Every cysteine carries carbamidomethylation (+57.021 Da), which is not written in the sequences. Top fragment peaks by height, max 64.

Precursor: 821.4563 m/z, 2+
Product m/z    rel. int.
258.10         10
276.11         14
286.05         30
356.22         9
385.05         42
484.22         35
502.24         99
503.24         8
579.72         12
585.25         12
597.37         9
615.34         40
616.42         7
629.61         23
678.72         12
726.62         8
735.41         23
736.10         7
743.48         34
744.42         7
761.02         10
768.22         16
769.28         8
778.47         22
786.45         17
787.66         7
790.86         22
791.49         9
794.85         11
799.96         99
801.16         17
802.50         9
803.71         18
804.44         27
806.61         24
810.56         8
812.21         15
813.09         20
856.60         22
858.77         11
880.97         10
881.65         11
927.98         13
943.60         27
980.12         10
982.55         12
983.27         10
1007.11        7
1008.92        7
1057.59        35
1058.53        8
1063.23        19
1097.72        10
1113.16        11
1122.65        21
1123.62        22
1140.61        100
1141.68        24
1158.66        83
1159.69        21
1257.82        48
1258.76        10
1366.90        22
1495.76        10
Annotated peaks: 276.11 [y(2)+]; 502.24 [y(4)+]; 615.34 [y(5)+]; 743.48 [y(6)+]; 856.60 [y(7)+]; 943.60 [y(8)+]; 1057.59 [y(9)+]; 1158.66 [y(10)+]; 1257.82 [y(11)+]; 629.61 [y(11)++]; 735.41 [y(13)++]; 286.05 [b(2)+]; 385.05 [b(3)+]; 484.22 [b(4)+]; 585.25 [b(5)+]; 786.45 [b(7)+]; 1140.61 [b(10)+]; 1366.90 [b(12)+]; 1495.76 [b(13)+]; 597.37 [y(5)-H2O+]; 1122.65 [b(10)-H2O+]; 1123.62 [b(10)-NH3+]; 258.10 [a(2)+ or y(2)-H2O+]; 503.24 [y(4)+ 13C]; 616.42 [y(5)+ 13C]; 744.42 [y(6)+ 13C]; 1058.53 [y(9)+ 13C]; 1141.68 [b(10)+ 13C]; 1159.69 [y(10)+ 13C]; 1258.76 [y(11)+ 13C]
Ranked matches:
- [Carbamyl]-ELVVTNSIKLPEEK [90%]
Mods: carbamylation on the N-terminus
Elemental formula: C72H124N18O25
Explained intensity: 62%
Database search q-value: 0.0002
Protein match: Ribose-phosphate pyrophosphokinase (prs, P14193)
Location: 272-285
Precursor neutral mass: 1640.898 Da
Residues whose order the peaks leave open: P11-E12

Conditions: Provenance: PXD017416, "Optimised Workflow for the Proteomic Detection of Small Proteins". The origin of the sample is Bacillus subtilis subsp. subtilis str. 168. The sample: strain: 168 trp+; material: cells; extract: Lys-C digest; method: LTQ Orbitrap Elite, CID. Peptides were fragmented with CID. Low-resolution MS/MS; allow 0.5 m/z on fragment masses.